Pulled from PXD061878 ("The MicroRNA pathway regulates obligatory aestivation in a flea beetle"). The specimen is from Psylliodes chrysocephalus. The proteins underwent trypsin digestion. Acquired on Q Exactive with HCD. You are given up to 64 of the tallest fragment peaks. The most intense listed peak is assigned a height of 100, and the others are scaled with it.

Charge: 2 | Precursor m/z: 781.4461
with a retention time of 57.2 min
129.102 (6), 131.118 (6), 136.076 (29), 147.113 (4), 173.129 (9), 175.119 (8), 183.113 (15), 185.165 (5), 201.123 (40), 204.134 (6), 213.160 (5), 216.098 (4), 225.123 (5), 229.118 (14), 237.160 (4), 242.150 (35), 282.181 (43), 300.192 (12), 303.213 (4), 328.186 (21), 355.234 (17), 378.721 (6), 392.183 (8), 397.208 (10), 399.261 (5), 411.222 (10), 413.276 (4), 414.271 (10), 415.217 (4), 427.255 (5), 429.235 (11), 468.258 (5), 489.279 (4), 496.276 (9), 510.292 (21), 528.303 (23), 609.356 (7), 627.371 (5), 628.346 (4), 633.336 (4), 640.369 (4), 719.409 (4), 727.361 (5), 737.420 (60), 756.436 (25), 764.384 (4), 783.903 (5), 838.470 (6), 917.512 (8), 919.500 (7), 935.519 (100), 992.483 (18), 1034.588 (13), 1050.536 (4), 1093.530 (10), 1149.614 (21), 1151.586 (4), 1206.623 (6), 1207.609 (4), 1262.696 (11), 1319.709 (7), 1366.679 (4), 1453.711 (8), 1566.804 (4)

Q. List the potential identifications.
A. {"VTVLDVPTPPEGPLK": "99%"}

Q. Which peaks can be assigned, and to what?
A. 129.102 -> y1-H2O | 147.113 -> y1 | 173.129 -> a2 | 183.113 -> b2-H2O | 185.165 -> int VL-CO | 201.123 -> b2 | 213.160 -> int VL | 229.118 -> int LD | 282.181 -> b3-H2O | 300.192 -> b3 | 328.186 -> int VLD | 397.208 -> int EGPL | 411.222 -> y8-NH3++ | 413.276 -> b4 | 414.271 -> y4 | 427.255 -> int VLDV | 429.235 -> int TVLD | 468.258 -> y9++ | 510.292 -> b5-H2O | 528.303 -> b5 | 609.356 -> b6-H2O | 627.371 -> b6 | 640.369 -> y6 | 719.409 -> y7-H2O | 737.420 -> y7 | 838.470 -> y8 | 917.512 -> y9-H2O | 935.519 -> y9 | 1034.588 -> y10 | 1149.614 -> y11 | 1262.696 -> y12

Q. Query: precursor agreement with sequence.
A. Theory gives m/z 781.4454; the error is then +0.9 ppm.

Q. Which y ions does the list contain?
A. y1, y4, y6, y7, y8, y9, y10, y11 and y12.

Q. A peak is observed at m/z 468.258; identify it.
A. m/z 468.258 is assigned as y9++, that is, the last 9 residues (PTPPEGPLK), charge 2+.